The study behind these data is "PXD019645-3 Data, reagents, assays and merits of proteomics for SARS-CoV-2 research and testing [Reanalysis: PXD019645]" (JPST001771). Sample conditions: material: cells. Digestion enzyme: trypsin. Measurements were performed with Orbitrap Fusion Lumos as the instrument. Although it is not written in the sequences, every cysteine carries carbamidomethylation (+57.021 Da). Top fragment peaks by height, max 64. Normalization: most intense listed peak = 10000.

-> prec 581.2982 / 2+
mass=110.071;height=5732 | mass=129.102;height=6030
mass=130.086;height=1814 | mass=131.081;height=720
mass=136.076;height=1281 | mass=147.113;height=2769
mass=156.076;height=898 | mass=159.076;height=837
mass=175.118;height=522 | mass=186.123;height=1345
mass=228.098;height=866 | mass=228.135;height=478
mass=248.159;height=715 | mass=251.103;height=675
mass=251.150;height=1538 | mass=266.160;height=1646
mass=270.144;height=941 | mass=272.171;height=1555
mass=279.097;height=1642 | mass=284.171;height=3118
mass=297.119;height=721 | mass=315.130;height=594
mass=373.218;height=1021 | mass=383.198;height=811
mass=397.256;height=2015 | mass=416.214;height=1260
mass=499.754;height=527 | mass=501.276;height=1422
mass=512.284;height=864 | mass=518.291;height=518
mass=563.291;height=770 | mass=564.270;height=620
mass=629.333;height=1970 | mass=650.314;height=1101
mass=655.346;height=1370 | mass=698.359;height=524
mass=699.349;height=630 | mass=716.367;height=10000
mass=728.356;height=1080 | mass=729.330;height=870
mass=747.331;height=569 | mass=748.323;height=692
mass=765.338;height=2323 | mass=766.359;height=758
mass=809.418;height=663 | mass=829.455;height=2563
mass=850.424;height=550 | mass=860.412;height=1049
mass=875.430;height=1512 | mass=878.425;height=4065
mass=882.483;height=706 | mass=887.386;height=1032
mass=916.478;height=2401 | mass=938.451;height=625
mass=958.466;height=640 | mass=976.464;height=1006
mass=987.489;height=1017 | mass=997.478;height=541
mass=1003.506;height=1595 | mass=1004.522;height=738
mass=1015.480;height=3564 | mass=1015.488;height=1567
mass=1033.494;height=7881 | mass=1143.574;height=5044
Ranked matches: {"KGTFTDDLHK": "99%"}
Modified residues: none
Error: -0.6 ppm
Cleavages seen: 8 of 9
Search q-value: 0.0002
Explained peaks:
mass=110.071;height=5732 "immonium H" | mass=129.102;height=6030 "y1-H2O"
mass=130.086;height=1814 "y1-NH3" | mass=131.081;height=720 "unassigned"
mass=136.076;height=1281 "unassigned" | mass=147.113;height=2769 "y1"
mass=156.076;height=898 "unassigned" | mass=159.076;height=837 "unassigned"
mass=175.118;height=522 "unassigned" | mass=186.123;height=1345 "b2"
mass=228.098;height=866 "unassigned" | mass=228.135;height=478 "unassigned"
mass=248.159;height=715 "unassigned" | mass=251.103;height=675 "unassigned"
mass=251.150;height=1538 "unassigned" | mass=266.160;height=1646 "y2-H2O"
mass=270.144;height=941 "b3-NH3" | mass=272.171;height=1555 "unassigned"
mass=279.097;height=1642 "unassigned" | mass=284.171;height=3118 "y2"
mass=297.119;height=721 "unassigned" | mass=315.130;height=594 "unassigned"
mass=373.218;height=1021 "unassigned" | mass=383.198;height=811 "unassigned"
mass=397.256;height=2015 "y3" | mass=416.214;height=1260 "unassigned"
mass=499.754;height=527 "unassigned" | mass=501.276;height=1422 "unassigned"
mass=512.284;height=864 "y4" | mass=518.291;height=518 "unassigned"
mass=563.291;height=770 "unassigned" | mass=564.270;height=620 "unassigned"
mass=629.333;height=1970 "unassigned" | mass=650.314;height=1101 "b6"
mass=655.346;height=1370 "unassigned" | mass=698.359;height=524 "unassigned"
mass=699.349;height=630 "unassigned" | mass=716.367;height=10000 "unassigned"
mass=728.356;height=1080 "y6" | mass=729.330;height=870 "unassigned"
mass=747.331;height=569 "b7-H2O" | mass=748.323;height=692 "unassigned"
mass=765.338;height=2323 "b7" | mass=766.359;height=758 "unassigned"
mass=809.418;height=663 "unassigned" | mass=829.455;height=2563 "unassigned"
mass=850.424;height=550 "a8" | mass=860.412;height=1049 "b8-H2O"
mass=875.430;height=1512 "y7" | mass=878.425;height=4065 "b8"
mass=882.483;height=706 "unassigned" | mass=887.386;height=1032 "unassigned"
mass=916.478;height=2401 "unassigned" | mass=938.451;height=625 "unassigned"
mass=958.466;height=640 "y8-H2O" | mass=976.464;height=1006 "y8"
mass=987.489;height=1017 "a9" | mass=997.478;height=541 "b9-H2O"
mass=1003.506;height=1595 "unassigned" | mass=1004.522;height=738 "unassigned"
mass=1015.480;height=3564 "unassigned" | mass=1015.488;height=1567 "b9"
mass=1033.494;height=7881 "y9" | mass=1143.574;height=5044 "unassigned"